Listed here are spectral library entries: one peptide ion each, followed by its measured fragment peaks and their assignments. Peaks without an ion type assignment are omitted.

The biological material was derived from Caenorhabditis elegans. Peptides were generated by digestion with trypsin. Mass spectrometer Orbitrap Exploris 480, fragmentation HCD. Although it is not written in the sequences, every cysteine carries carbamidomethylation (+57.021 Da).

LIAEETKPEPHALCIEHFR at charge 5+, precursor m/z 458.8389
120.080 (549) immonium F
175.118 (265) y1
199.179 (1000) a2
227.175 (237) b2
322.186 (134) y2
394.864 (110) y9+++
427.214 (670) y10+++
523.262 (272) y8++
556.299 (207) b5
591.795 (174) y9++
640.317 (432) y10++
664.988 (141) y16+++
688.669 (280) y17+++
753.366 (379) y12++
753.868 (382) y12++ 13C
861.400 (225) y6
974.482 (160) y7
1045.520 (137) y8
How sure: 0.99

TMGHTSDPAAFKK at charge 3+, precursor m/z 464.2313
120.080 (115) immonium F
129.102 (1000) y1-H2O
130.085 (106) y1-NH3
147.112 (354) y1
167.092 (128) internal-GH-CO
195.087 (303) internal-GH
205.100 (417) a2
239.114 (206) internal-HT
247.158 (86) y4++
275.206 (169) y2
276.168 (206) internal-FK
331.203 (541) y6++
365.643 (133) b7++
405.167 (108) b8-H2O++
422.273 (124) y3
427.173 (104) b4
441.169 (92) internal-HTSD
493.312 (359) y4
564.348 (299) y5
570.787 (103) y11-H2O++
579.798 (139) y11++
661.403 (340) y6
712.265 (172) b7-H2O
730.269 (542) b7
964.494 (194) y9
How sure: 0.99

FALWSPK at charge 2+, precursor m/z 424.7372
120.080 (1000) immonium F
129.101 (34) y1-H2O
130.085 (17) y1-NH3
147.113 (46) y1
157.133 (12) internal-AL-CO
159.091 (25) immonium W
185.127 (12) internal-AL
191.117 (266) a2
219.112 (174) b2
226.153 (37) y2-H2O
244.164 (258) y2
274.118 (11) internal-WS
300.169 (15) internal-LW
313.189 (11) y3-H2O
315.683 (17) y5++
331.196 (135) y3
371.207 (12) internal-ALW
458.236 (14) internal-ALWS
499.264 (33) y4-H2O
517.275 (92) y4
612.346 (14) y5-H2O
630.357 (253) y5
701.393 (216) y6
How sure: 0.99